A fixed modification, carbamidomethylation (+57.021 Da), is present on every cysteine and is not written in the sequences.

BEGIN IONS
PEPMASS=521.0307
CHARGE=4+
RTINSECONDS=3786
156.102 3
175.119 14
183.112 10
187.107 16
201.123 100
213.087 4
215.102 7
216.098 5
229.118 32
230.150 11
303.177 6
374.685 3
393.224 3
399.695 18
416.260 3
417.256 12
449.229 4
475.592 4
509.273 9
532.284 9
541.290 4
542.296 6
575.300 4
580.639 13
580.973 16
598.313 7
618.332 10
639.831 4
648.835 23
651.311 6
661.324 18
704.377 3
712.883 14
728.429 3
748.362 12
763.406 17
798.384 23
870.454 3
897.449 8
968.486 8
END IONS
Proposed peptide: DLLDVTKTNLAVHEDKNR (confidence 99%)
Calculated monoisotopic mass: 2080.0913 Da
Precursor mass error: +1.2 ppm
Explained intensity: 88%
Bond coverage: 15 of 17
Protein: Kinesin heavy chain (P21613)
Annotated peaks: y1 = 175.12; y3 = 417.26; y4 = 532.28; y5 = 661.32; y6 = 798.38; y6++ = 399.70; y7 = 897.45; y7++ = 449.23; y8 = 968.49; y9++ = 541.29; y10++ = 598.31; y11++ = 648.84; y12++ = 712.88; y12+++ = 475.59; y13++ = 763.41; y13+++ = 509.27; y14+++ = 542.30; y15++ = 870.45; y15+++ = 580.64; y16+++ = 618.33; b2 = 229.12; b7++ = 393.22; y11-H2O++ = 639.83; a2 = 201.12; int(DV-CO) = 187.11; int(DV) = 215.10; int(TN) = 216.10; int(TK) = 230.15; y15+++ M+1 = 580.97

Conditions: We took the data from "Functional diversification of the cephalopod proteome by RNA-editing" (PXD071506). The study's record names Homo sapiens and Doryteuthis pealeii. The digest was prepared with trypsin. Fragment spectra were generated by HCD and measured on Orbitrap Exploris 480.